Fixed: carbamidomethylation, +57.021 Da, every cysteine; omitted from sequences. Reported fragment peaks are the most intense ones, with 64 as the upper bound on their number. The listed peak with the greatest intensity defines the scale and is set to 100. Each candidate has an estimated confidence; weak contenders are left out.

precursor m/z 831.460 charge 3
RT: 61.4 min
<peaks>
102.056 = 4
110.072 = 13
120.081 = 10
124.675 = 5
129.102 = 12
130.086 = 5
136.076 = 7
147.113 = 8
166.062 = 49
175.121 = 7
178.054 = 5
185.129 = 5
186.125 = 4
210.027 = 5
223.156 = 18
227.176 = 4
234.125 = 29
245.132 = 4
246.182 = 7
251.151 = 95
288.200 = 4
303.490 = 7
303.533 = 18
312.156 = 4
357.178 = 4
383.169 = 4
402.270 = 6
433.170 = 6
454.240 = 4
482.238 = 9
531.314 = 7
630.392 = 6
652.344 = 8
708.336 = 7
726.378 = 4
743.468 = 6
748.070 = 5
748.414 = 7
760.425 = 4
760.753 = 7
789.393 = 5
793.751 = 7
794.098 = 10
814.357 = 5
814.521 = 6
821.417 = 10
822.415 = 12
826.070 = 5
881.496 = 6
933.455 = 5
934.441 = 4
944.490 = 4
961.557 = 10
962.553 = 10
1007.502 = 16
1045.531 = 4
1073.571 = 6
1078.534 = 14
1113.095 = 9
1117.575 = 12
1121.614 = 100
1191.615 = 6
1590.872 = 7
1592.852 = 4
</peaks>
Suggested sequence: IHPGNNVGIGKDDTLFALVEGVVK
Posterior probability: 0.90
Chemical formula: C112H182N30O34
Monoisotopic mass: 2491.3435 Da
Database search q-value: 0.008
Protein: Large ribosomal subunit protein bL27 (rpmA, A0ABT6TE52)
Residues: 53-76
Peak identities: imm(E) 102.06; imm(H) 110.07; imm(F) 120.08; y1-H2O 129.10; y1-NH3 130.09; y1 147.11; int(AL) 185.13; int(GK) 186.13; a2 223.16; y2 246.18; b2 251.15; int(PGNN) 383.17; y4 402.27; int(PGNNV) 482.24; y5 531.31; y6 630.39; y7 743.47; y22+++ 748.07; b8 789.39; y9 961.56; y9 isotope 962.55; y22-NH3++ 1113.10; y22++ 1121.61; y15 1590.87

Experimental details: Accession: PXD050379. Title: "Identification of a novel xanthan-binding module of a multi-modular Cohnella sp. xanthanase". Material from Cohnella sp. was analysed. The sample: strain: 56 VKM B-36720; genome: JAZDQE000000000; material: culture supernatant (secretome); extract: in-gel tryptic digest. Protease used: trypsin. MS instrument: Q Exactive HF | fragmentation: HCD.